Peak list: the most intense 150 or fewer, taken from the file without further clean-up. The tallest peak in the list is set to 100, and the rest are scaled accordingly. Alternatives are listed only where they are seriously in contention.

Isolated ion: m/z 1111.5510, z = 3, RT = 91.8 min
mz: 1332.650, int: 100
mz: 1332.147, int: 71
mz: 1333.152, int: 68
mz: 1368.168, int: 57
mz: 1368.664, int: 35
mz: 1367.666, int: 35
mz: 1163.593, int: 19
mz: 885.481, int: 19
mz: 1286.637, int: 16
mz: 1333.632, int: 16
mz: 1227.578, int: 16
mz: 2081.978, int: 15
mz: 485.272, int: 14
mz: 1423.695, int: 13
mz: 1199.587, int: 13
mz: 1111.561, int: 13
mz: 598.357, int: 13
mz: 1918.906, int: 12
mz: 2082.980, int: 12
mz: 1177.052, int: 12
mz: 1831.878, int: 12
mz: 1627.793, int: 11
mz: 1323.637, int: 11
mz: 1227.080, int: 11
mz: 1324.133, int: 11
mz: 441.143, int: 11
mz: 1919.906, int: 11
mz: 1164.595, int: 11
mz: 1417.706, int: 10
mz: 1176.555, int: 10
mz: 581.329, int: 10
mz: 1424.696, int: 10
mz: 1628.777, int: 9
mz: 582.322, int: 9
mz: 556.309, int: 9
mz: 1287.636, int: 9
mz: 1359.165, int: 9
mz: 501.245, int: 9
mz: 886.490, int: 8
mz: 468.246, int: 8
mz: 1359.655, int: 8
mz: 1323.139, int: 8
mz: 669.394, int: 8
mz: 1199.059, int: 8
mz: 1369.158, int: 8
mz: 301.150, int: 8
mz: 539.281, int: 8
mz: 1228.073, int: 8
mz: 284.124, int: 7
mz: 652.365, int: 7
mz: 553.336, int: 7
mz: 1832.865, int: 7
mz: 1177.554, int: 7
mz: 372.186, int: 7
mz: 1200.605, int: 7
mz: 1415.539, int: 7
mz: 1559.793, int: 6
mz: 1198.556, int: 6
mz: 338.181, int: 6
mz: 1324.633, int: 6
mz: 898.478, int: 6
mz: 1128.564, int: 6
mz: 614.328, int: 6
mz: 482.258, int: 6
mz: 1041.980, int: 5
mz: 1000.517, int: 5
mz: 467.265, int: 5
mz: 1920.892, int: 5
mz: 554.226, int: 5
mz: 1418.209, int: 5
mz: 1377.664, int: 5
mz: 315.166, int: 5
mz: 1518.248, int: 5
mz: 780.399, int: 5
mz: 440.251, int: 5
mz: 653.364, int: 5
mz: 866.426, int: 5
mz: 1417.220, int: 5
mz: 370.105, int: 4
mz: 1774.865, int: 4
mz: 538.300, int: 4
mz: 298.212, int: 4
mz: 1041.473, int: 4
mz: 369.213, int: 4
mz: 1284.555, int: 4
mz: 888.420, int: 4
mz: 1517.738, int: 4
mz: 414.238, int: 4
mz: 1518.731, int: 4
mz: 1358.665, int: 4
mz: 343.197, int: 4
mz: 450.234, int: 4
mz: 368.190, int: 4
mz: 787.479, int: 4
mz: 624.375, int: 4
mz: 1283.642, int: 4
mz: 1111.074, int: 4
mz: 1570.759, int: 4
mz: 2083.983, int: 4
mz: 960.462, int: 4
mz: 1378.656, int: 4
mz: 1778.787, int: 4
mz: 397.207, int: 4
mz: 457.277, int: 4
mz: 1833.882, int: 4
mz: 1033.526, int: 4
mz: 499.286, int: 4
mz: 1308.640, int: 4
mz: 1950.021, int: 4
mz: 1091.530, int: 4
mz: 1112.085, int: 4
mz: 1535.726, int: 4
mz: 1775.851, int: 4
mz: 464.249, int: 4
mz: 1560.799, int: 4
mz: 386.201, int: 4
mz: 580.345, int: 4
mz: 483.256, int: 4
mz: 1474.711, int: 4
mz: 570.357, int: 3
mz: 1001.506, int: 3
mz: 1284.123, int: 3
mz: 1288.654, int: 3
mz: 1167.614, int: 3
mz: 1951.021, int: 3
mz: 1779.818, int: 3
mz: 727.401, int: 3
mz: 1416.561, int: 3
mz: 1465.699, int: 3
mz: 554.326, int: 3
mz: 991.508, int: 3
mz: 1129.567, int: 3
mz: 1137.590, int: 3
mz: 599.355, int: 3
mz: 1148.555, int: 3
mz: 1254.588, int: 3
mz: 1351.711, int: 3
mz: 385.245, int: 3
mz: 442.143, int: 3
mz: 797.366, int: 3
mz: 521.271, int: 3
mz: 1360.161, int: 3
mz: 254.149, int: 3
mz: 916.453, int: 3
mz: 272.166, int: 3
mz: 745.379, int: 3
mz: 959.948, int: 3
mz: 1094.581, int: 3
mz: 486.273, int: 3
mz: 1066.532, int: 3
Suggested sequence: LALSNVAPLTGNVYSGFGFHSAQDSALLYYR picked at isotope +1
Reliability: strong, 90%
From protein: Laminin subunit alpha-5 (LAMA5, O15230); Location: 3135-3165; Organism: Homo sapiens; Measured neutral mass: 3331.631 Da (M+1 peak); Residues the ladder does not order: L1-L3, P8-L9, G11-V13, S25-L27, Y30-R31
Peak identities:
298.212,b3
301.150,int. SNV
315.166,int. LSN
338.181,y2
369.213,int. PLTG
372.186,int. SNVA
385.245,b4
386.201,int. ALSN
414.238,int. LSNV
482.258,b5-NH3
483.256,int. PLTGN
499.286,b5
501.245,y3
570.357,a6
580.345,b6-H2O
581.329,b6-NH3
582.322,int. PLTGNV
598.357,b6
614.328,y4
652.365,b7-NH3
653.364,b7-NH3 M+1
669.394,b7
885.481,y7
886.490,y7 M+1
916.453,y16++
959.948,y17++
1000.517,y8
1041.473,y18++
1041.980,y18++ M+1
1128.564,y9
1129.567,y9 M+1
1176.555,y21++
1177.052,y21++ M+1
1177.554,y21++ M+2
1199.587,y10
1227.080,y22++
1227.578,y22++ M+1
1228.073,y22++ M+2
1286.637,y11
1287.636,y11 M+1
1323.139,y24-H2O++
1323.637,y24-H2O++ M+1
1324.133,y24-H2O++ M+2
1324.633,y24-H2O++ M+3
1332.147,y24++
1332.650,y24++ M+1
1333.152,y24++ M+2
1358.665,y25-H2O++
1359.165,y25-NH3++
1359.655,y25-NH3++ M+1
1360.161,y25-NH3++ M+2
1367.666,y25++
1368.168,y25++ M+1
1368.664,y25++ M+2
1369.158,y25++ M+3
1417.220,y26++
1423.695,y12
1424.696,y12 M+1
1465.699,y27-NH3++
1517.738,y28++
1518.248,y28++ M+1
1570.759,y13
1627.793,y14
1774.865,y15
1831.878,y16
1918.906,y17
1919.906,y17 M+1
2081.978,y18
2082.980,y18 M+1
2083.983,y18 M+2

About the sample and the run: In terms of species, the sample is from Homo sapiens. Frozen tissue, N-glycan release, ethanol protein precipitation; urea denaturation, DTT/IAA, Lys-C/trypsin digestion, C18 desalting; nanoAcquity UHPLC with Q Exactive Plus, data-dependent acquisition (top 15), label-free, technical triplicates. Sample details: material: lung tissue; clinical group: adjacent non-malignant lung tissue; method: nanoLC-MS/MS, Q Exactive Plus, data-dependent, label-free. Protein cleavage by trypsin. Note that fragmentation was by HCD.